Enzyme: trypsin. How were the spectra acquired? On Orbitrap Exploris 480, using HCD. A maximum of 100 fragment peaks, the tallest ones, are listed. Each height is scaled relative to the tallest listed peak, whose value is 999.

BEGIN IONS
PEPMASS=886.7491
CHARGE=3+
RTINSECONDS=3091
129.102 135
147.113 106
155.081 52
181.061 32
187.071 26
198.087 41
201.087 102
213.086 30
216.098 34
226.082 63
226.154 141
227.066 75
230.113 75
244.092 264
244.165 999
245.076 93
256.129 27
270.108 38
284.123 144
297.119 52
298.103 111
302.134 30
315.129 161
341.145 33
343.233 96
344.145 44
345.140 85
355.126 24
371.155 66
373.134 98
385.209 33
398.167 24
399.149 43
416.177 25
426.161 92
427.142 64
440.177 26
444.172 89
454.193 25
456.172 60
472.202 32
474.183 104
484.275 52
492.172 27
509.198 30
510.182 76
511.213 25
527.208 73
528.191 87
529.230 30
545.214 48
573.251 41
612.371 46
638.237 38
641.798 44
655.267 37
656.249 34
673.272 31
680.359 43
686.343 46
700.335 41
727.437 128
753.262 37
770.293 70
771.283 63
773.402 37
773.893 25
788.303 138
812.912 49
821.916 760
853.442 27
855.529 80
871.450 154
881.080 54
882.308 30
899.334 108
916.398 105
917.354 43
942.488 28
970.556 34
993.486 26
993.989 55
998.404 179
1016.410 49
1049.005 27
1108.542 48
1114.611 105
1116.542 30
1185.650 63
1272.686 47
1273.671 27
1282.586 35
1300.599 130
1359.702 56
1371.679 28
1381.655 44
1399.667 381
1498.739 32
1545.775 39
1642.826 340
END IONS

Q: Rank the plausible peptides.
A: QDAETQDEVPGESSAGSDKPSTVVPK - almost certain, 99%

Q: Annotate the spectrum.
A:
147.113 → y_1
244.165 → y_2
343.233 → y_3
727.437 → y_7
855.529 → y_8
970.556 → y_9
1114.611 → y_11
1185.650 → y_12
1272.686 → y_13
1359.702 → y_14
680.359 → y_14^2
1545.775 → y_16
1642.826 → y_17
821.916 → y_17^2
871.450 → y_18^2
993.486 → y_20^2
244.092 → b_2
315.129 → b_3
444.172 → b_4
545.214 → b_5
673.272 → b_6
788.303 → b_7
917.354 → b_8
1016.410 → b_9
129.102 → y_1-H2O
226.154 → y_2-H2O
612.371 → y_6-H2O
812.912 → y_17-H2O^2
1049.005 → y_21-NH3^2
226.082 → b_2-H2O
227.066 → b_2-NH3
297.119 → b_3-H2O
298.103 → b_3-NH3
426.161 → b_4-H2O
427.142 → b_4-NH3
527.208 → b_5-H2O
528.191 → b_5-NH3
655.267 → b_6-H2O
656.249 → b_6-NH3
770.293 → b_7-H2O
771.283 → b_7-NH3
899.334 → b_8-H2O
998.404 → b_9-H2O
216.098 → a_2
416.177 → a_4
881.080 → parent-NH3^3
155.081 → int. PG
187.071 → int. DA
201.087 → int. AE
230.113 → int. TQ
245.076 → int. DE
284.123 → int. PGE
302.134 → int. AET
344.145 → int. DEV
345.140 → int. TQD
355.126 → int. QDE-H2O
371.155 → int. PGES
373.134 → int. QDE
385.209 → int. PSTV
472.202 → int. QDEV
474.183 → int. ETQD
484.275 → int. PSTVV
993.989 → y_20^2+i